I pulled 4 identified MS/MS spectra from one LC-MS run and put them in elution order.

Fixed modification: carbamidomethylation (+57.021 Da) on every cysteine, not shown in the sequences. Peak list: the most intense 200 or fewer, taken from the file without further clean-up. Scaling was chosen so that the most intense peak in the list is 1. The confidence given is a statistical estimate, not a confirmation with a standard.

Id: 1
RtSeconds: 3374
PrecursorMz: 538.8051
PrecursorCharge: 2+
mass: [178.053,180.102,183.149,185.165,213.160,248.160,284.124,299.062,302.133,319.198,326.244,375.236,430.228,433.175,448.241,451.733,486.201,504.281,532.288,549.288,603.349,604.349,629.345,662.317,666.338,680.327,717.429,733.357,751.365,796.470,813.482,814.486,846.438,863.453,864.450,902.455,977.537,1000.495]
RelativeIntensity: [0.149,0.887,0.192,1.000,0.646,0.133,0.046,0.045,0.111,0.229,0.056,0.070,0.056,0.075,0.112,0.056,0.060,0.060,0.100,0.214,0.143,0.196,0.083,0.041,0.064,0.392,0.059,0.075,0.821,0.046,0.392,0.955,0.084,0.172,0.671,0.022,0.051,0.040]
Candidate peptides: {"VLIAMTEATK": "99%"}
Interpreted peaks: {"185.17": "a2", "751.37": "y7", "864.45": "y8", "213.16": "b2", "680.33": "y6", "319.20": "y3", "549.29": "y5", "248.16": "y2", "448.24": "y4", "302.13": "internal TEA", "846.44": "y8-H2O", "433.18": "internal AMTE", "733.36": "y7-H2O", "430.23": "y4-H2O", "326.24": "b3", "977.54": "y9", "284.12": "internal TEA-H2O", "662.32": "y6-H2O"}

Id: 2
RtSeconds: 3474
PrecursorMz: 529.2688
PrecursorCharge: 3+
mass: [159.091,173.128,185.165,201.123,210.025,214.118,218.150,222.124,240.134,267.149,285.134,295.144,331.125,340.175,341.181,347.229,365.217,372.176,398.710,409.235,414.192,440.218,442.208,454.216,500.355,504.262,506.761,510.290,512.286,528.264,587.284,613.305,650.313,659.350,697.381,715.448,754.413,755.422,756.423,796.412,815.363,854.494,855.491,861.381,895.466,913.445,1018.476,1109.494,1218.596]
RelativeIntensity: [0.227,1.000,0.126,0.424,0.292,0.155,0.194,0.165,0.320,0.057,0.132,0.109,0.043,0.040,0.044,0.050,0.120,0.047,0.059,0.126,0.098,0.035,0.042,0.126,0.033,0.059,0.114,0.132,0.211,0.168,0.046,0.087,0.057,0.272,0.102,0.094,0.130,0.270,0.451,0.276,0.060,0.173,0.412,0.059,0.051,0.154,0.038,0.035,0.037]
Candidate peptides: {"EKTSDQVHFFFAK with an M+2 precursor": "99%"}
Interpreted peaks: {"201.12": "y2-NH3", "240.13": "b2-H2O", "796.41": "y6", "659.35": "y5", "512.29": "y4", "218.15": "y2", "454.22": "b8-H2O²⁺", "365.22": "y3", "613.31": "y10²⁺", "398.71": "y6²⁺", "895.47": "y7", "341.18": "b3-H2O", "331.13": "internal SDQ", "442.21": "internal FFF"}

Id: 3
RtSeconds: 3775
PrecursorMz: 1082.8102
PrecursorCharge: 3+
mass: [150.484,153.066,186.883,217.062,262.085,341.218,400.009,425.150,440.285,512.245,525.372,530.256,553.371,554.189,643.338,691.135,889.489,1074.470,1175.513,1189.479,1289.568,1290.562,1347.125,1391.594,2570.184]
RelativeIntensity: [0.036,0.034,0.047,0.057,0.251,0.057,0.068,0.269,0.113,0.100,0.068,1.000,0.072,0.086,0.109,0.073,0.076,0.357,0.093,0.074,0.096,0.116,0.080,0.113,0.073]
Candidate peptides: {"M[+15.9949]NYELLDSNARPTATCTTN[+0.9840]GWTQTHGCK with an M+2 precursor": "90%"}
Interpreted peaks: {"1074.47": "y9", "425.15": "b3", "262.09": "b2", "1391.59": "y12", "1289.57": "y23²⁺", "1175.51": "y21²⁺", "554.19": "b4"}

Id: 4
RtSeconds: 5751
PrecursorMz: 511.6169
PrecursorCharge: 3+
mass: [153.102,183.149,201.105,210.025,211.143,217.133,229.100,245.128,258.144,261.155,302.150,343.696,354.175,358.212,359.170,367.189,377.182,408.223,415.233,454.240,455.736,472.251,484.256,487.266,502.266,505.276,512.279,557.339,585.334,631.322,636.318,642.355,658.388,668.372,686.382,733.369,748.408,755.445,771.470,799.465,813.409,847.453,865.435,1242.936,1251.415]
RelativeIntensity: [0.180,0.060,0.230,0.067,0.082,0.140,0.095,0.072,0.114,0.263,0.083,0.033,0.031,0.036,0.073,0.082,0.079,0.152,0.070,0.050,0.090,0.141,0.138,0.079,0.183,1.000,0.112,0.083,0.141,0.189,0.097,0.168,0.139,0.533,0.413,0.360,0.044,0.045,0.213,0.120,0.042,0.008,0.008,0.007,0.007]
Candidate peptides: {"DRVTITIPMPFGGK with an M+1 precursor": "99%"}
Interpreted peaks: {"505.28": "y5", "668.37": "b6-H2O", "686.38": "b6", "733.37": "y7", "261.16": "y3", "201.11": "internal PM-CO", "771.47": "a7", "408.22": "y4", "472.25": "b4", "585.33": "b5", "217.13": "internal PF-CO", "658.39": "a6", "799.47": "b7", "636.32": "y6", "229.10": "internal PM", "557.34": "a5", "302.15": "internal PFG", "367.19": "y7²⁺", "211.14": "internal IP", "359.17": "internal PFGG", "245.13": "internal PF", "183.15": "internal IP-CO", "454.24": "b4-H2O", "343.70": "b6²⁺", "354.18": "b3-NH3"}

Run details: Material from Salmo salar was analysed. Experimental condition: material: blood plasma. Proteins were proteolysed with trypsin. Data were collected on Q Exactive.